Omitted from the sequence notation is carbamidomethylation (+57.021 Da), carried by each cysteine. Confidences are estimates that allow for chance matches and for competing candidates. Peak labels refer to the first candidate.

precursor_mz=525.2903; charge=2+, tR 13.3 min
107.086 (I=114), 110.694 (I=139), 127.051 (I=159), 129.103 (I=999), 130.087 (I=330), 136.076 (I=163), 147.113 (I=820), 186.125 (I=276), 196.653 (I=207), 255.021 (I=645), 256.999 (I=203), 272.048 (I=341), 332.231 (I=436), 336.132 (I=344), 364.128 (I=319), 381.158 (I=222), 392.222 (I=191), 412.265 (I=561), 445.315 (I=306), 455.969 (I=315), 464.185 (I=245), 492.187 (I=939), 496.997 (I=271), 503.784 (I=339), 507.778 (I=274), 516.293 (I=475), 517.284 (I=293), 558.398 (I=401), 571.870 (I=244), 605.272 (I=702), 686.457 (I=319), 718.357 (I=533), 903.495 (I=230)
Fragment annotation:
147.11: y1 +K
332.23: y3 +GK
445.32: y4 +L
558.40: y5 +I
686.46: y6 +Q
412.27: y7^2 +H
364.13: b3 +(-17.03)-QDH
492.19: b4 +Q
605.27: b5 +I
718.36: b6 +L
129.10: y1-18
130.09: y1-17
336.13: a3
516.29: precursor-18^2
186.13: int. GK
Plausible peptides:
* (-17.03)-QDHQILGKK - confident
Mods: cyclisation to pyroglutamate on the N-terminus; Calculated monoisotopic mass: 1048.5665 Da; Mass error: -0.5 ppm; Explained intensity: 63%; Backbone bonds with an ion: 6 of 8; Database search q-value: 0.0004; Species: Homo sapiens; Precursor neutral mass: 1048.566 Da

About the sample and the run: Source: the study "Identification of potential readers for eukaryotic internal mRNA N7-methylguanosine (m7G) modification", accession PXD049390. The biological material was derived from Homo sapiens. Recorded for this sample: strain: HepG2; material: cell lysate; extract: biotinylated RNA probe streptavidin pull-down; fraction: gel band 05. Protein digestion was performed with trypsin. Instrument = Orbitrap Fusion Lumos.